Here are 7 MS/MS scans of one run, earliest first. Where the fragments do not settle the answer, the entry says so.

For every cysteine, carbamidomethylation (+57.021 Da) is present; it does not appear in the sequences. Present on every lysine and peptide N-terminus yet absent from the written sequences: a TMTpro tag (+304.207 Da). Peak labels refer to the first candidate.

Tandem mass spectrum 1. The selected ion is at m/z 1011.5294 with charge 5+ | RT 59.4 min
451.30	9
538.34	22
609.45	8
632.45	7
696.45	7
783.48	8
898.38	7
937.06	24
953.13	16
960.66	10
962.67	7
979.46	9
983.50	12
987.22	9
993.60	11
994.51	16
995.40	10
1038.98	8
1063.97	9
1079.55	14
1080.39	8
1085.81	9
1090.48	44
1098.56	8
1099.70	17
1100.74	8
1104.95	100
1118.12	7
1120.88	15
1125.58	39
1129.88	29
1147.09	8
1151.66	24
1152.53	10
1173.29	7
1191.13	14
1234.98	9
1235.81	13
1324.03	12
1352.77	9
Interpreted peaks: [(451.30, "y1"), (538.34, "y2"), (609.45, "y3"), (632.45, "b10^2"), (696.45, "y4"), (783.48, "y5"), (1085.81, "y8"), (1104.95, "b23^3")]
Candidates, best first: {"SGSALLQSQSSTEDPKDEPAELKPDSEDLSSQSSASK as its M+1 isotope": "high"}

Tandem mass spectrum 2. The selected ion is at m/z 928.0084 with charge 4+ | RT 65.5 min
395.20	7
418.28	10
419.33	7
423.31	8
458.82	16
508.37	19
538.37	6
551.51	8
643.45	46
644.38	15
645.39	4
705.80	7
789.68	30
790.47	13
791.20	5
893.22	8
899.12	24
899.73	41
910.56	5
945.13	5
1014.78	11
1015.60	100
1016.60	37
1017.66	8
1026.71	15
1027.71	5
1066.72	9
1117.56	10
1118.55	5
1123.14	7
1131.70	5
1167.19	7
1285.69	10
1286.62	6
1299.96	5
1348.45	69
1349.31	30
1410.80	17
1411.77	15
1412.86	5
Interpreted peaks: nothing assigned
Candidates, best first: no peptide assigned

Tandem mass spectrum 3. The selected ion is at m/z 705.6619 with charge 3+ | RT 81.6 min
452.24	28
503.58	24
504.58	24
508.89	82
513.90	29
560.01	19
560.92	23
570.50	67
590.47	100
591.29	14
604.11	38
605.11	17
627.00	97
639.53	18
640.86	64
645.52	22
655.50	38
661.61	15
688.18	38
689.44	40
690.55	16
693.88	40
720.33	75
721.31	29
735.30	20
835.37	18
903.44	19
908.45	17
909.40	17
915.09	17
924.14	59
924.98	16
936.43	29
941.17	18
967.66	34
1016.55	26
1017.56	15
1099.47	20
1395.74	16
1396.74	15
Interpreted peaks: [(452.24, "b4^2"), (508.89, "b5^2"), (590.47, "b6^2"), (640.86, "b7^2"), (689.44, "b8-H2O^2"), (720.33, "y6"), (721.31, "y6 iso1"), (835.37, "y7"), (903.44, "b4"), (915.09, "b12-H2O^2"), (924.14, "b12^2"), (936.43, "y8"), (967.66, "b13^2"), (1016.55, "b5"), (1017.56, "b5 iso1"), (1099.47, "y9"), (1395.74, "b8"), (1396.74, "b8 iso1")]
Candidates, best first: {"YFCQLYTDPPQESY": "high"}

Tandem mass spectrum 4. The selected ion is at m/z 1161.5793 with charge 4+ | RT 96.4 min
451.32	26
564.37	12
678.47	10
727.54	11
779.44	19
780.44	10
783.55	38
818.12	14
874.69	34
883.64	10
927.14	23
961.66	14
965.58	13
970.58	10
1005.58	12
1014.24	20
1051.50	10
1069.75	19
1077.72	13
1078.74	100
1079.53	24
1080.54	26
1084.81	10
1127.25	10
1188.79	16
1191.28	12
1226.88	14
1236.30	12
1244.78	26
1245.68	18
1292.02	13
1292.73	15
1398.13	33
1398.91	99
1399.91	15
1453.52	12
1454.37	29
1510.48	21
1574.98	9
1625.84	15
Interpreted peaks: [(451.32, "y1"), (564.37, "y2"), (678.47, "y3"), (779.44, "y4"), (780.44, "y4 iso1"), (783.55, "b12^2"), (874.69, "b14-H2O^2"), (883.64, "b14^2"), (927.14, "b15^2"), (965.58, "y6"), (970.58, "b16^2"), (1014.24, "b17^2"), (1069.75, "b18-H2O^2"), (1078.74, "b18^2"), (1080.54, "y7"), (1127.25, "b19^2"), (1191.28, "b20^2"), (1226.88, "b21^2"), (1244.78, "y19^2"), (1292.02, "b22^2"), (1453.52, "b24^2"), (1510.48, "b25^2"), (1574.98, "b26^2")]
Candidates, best first: {"VTN(deam)GEHLPADLISLSSSEPQAMCYIETSNLDGETNLK": "moderate"}

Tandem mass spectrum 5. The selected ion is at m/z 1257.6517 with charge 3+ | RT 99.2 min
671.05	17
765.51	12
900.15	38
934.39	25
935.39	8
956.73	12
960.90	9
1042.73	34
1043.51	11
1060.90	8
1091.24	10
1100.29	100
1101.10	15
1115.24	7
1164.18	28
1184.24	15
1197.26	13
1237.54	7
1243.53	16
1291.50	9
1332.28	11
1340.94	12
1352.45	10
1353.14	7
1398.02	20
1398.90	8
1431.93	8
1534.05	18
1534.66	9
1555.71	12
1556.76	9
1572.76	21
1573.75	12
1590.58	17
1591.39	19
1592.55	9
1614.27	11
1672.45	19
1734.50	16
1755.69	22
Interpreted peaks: [(671.05, "b10^2"), (900.15, "b14^2"), (934.39, "y9"), (935.39, "y9 iso1"), (956.73, "b15^2"), (1042.73, "b17^2"), (1091.24, "b18-H2O^2 or y10"), (1100.29, "b18^2"), (1184.24, "b20^2"), (1291.50, "y12"), (1340.94, "b23^2 or b10"), (1555.71, "y15-NH3"), (1572.76, "y15"), (1573.75, "y15 iso1"), (1614.27, "b28^2"), (1755.69, "b31^2")]
Candidates, best first: {"LRPSPGSLLDTIEDLGDDPALSLR(cit)SSTNPADSR": "low"}

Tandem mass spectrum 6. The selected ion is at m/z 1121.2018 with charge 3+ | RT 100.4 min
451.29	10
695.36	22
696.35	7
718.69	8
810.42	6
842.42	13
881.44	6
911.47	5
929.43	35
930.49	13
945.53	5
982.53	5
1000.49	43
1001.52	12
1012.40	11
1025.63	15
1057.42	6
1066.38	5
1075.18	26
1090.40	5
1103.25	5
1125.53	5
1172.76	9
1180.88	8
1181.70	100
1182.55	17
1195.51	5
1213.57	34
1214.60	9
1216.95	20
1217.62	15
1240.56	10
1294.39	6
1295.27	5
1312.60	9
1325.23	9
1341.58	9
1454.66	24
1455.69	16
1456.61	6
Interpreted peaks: [(451.29, "y1"), (695.36, "y3"), (696.35, "y3 iso1"), (842.42, "y4"), (881.44, "b5"), (911.47, "y5-H2O"), (929.43, "y5"), (930.49, "y5 iso1"), (945.53, "y14-H2O^2"), (982.53, "y6-H2O"), (1000.49, "y6"), (1001.52, "y6 iso1"), (1012.40, "b6"), (1025.63, "b15^2"), (1075.18, "b16^2"), (1125.53, "b7"), (1172.76, "b18-H2O^2"), (1181.70, "b18^2"), (1195.51, "y8-H2O"), (1213.57, "y8"), (1214.60, "y8 iso1"), (1216.95, "b19^2"), (1240.56, "b8"), (1312.60, "y9"), (1325.23, "b21-H2O^2"), (1341.58, "b9"), (1454.66, "b10"), (1455.69, "b10 iso1")]
Candidates, best first: {"TSVCEMLDTLSDDDYVNVASFN(deam)EK": "high"}

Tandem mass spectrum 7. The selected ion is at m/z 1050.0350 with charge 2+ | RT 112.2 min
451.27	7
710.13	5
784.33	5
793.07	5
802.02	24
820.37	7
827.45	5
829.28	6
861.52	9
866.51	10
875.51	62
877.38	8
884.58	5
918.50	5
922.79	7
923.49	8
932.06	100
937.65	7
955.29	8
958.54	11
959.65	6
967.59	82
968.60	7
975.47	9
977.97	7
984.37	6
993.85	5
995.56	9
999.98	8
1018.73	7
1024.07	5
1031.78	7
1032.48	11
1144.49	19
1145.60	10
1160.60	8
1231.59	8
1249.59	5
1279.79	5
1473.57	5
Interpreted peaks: [(820.37, "b5"), (877.38, "b6"), (955.29, "y8"), (1144.49, "b9"), (1145.60, "b9 iso1"), (1231.59, "b10"), (1473.57, "b12")]
Candidates, best first: {"ANQDSGPGLSLEEFIAF": "high"}

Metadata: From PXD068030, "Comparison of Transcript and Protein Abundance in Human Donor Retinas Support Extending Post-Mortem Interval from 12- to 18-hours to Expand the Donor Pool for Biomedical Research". This one is from Homo sapiens. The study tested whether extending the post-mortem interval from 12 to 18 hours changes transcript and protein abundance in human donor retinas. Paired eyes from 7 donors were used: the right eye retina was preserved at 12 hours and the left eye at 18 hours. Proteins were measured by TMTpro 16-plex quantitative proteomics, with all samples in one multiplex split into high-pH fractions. Experimental condition: material: retina (macular punch inferior to fovea); mixed in multiplex: post-mortem interval 12 h and 18 h, 7 donors; fraction: high pH fraction 24% acetonitrile. The protein sample was treated with trypsin for digestion. Note that the data were acquired on Orbitrap Eclipse with CID fragmentation. Fragment m/z values are accurate only to about 0.5.